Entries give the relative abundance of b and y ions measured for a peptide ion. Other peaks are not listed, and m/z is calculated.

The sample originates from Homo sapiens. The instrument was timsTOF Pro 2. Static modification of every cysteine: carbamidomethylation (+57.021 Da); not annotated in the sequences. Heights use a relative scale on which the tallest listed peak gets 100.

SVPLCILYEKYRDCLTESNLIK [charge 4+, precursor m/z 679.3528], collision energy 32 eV
260.197 31 y2+
574.356 24 y5+
703.398 62 y6+
756.380 63 y12++
783.443 43 b7+
820.427 62 y13++
884.949 11 y14++
966.480 54 y15++
1023.022 59 y16++
1079.564 100 y17++
1159.580 66 y18++
1216.122 43 y19++

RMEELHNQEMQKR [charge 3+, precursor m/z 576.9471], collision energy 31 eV
303.214 57 y2+
398.692 44 b6++
417.191 48 b3+
455.714 26 b7++
519.743 44 b8++
535.762 47 y8++
546.234 100 b4+
562.313 45 y4+
584.264 24 b9++
592.304 57 y9++
656.825 11 y10++
659.318 60 b5+
691.356 35 y5+
777.861 45 b12++
796.377 48 b6+
819.414 35 y6+
910.420 35 b7+
933.457 86 y7+
1070.516 65 y8+

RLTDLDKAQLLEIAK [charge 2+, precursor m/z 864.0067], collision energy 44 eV
218.150 80 y2+
331.234 64 y3+
460.277 54 y4+
486.267 100 b4+
573.361 15 y5+
599.351 14 b5+
686.445 67 y6+
714.378 45 b6+
842.473 32 b7+
885.540 13 y8+
913.510 12 b8+
1013.635 27 y9+
1041.569 29 b9+
1154.653 54 b10+
1241.746 26 y11+
1267.737 41 b11+
1396.779 13 b12+
1509.864 28 b13+

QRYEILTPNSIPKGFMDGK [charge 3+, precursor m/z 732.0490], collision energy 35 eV
204.134 96 y2+
285.167 56 b2+
289.140 100 b4++
299.139 17 y5++
319.161 76 y3+
440.223 73 y8++
450.202 33 y4+
452.748 58 b7++
501.274 72 b8++
540.281 72 y10++
558.296 57 b9++
577.273 41 b4+
597.270 31 y5+
597.303 58 y11++
601.812 82 b10++
645.829 28 y12++
654.292 47 y6+
658.354 23 b11++
690.357 51 b5+
696.353 12 y13++
782.387 11 y7+
799.438 22 b14++
803.441 38 b6+
879.439 91 y8+
904.489 68 b7+
955.490 97 y17++
992.523 44 y9+
996.006 26 b17++
1024.517 26 b18++
1079.555 43 y10+
1115.584 32 b9+
1193.598 40 y11+
1202.616 58 b10+
1290.651 22 y12+
1315.700 14 b11+

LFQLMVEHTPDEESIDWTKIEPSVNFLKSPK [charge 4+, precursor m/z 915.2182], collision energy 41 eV
244.166 12 y2+
261.160 65 b2+
331.198 36 y3+
360.226 100 y6++
389.218 66 b3+
499.760 45 b8++
502.302 30 b4+
558.824 25 y10++
572.377 11 y5+
633.343 11 b5+
719.445 22 y6+
732.411 27 b6+
828.882 37 b14++
833.488 42 y7+
887.499 56 y15++
932.556 38 y8+
942.938 44 b16++
945.012 36 y16++
998.513 42 b8+
1001.554 35 y17++
1019.588 10 y9+
1045.070 43 y18++
1109.591 39 y19++
1116.641 35 y10+
1231.626 10 y21++
1245.684 36 y11+
1280.152 57 y22++
1311.640 13 b11+
1363.655 20 b23++
1463.727 24 y25++
1578.781 21 y27++